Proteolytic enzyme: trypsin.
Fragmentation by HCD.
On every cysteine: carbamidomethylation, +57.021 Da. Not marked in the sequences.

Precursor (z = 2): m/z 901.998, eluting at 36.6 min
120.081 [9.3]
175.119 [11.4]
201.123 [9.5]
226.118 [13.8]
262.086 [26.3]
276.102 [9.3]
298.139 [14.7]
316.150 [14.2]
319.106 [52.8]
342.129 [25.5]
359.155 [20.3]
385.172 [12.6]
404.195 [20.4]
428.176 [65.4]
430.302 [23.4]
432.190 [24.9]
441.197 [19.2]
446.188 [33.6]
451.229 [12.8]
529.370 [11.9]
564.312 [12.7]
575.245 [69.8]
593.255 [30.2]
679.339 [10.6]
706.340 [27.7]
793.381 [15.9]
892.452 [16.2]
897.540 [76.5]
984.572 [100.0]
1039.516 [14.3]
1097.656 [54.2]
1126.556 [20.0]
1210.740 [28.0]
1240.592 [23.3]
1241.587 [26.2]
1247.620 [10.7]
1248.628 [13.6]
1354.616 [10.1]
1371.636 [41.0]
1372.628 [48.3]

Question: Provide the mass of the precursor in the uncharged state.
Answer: Subtract 1.00728 from the m/z and multiply the result by 2: 1801.981 Da.

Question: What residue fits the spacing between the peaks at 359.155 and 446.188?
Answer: The spacing of 87.033 matches serine (S), whose residue mass is 87.032.

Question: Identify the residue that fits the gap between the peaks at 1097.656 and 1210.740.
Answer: Delta = 113.084; match: leucine or isoleucine (L/I) (residue mass 113.084).

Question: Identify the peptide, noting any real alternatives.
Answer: [Carbamyl]-SLDSFLLSPEAAVGLLK
Chance of being right: 0.99

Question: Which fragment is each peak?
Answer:
- 984.572: y10
- 897.540: y9
- 575.245: b5-H2O
- 428.176: b4-H2O
- 1097.656: y11
- 446.188: b4
- 593.255: b5
- 1210.740: y12
- 706.340: b6
- 430.302: y4
- 359.155: b3
- 298.139: PEA internal
- 316.150: LDS internal
- 226.118: b2-H2O
- 385.172: SPEA internal
- 529.370: y5
- 201.123: LS internal
- 120.081: imm(F)

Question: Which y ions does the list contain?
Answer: y4, y5, y9, y10, y11 and y12.

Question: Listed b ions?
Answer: b3, b4, b5 and b6.